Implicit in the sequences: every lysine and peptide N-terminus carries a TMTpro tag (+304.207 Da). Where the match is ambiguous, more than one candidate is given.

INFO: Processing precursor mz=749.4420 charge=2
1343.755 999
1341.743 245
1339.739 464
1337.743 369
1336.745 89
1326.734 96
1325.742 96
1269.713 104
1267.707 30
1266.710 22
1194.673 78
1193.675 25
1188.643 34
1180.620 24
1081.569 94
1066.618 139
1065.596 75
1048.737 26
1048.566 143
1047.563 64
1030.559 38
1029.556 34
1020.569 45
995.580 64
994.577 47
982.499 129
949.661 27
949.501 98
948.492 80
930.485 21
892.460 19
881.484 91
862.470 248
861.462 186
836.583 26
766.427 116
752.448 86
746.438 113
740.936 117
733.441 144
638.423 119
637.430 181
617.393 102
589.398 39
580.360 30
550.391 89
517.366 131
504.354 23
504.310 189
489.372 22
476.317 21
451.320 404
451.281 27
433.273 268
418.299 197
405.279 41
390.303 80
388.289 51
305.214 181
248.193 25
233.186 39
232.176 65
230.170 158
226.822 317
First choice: QALEDSVK
Conf.: 0.99
Monoisotopic mass: 1496.8696 Da | Precursor mass error: -0.1 ppm | Backbone bonds with an ion: 7 of 7 | Observed mass: 1496.869 Da | Order not fixed by the main ion series: none
Identified fragments: y1 = 451.32 | b1 = 433.27 | b2 = 504.31 | b5 = 861.46 | y3 = 637.43 | intact tag = 305.21 | precursor-NH3^2 = 740.94 | b4 = 746.44 | b3 = 617.39 | y5 = 881.48 | y2 = 550.39 | y4 = 752.45 | b6 = 948.49 | y7 = 1065.60 | b7 = 1047.56 | y6 = 994.58 | a1 = 405.28 | a3 = 589.40 | b7-H2O+i = 1030.56 | b7-H2O = 1029.56 | b6-H2O = 930.49 | a2 = 476.32

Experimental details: The digest was prepared with trypsin. Spectrometer: Orbitrap Fusion Lumos.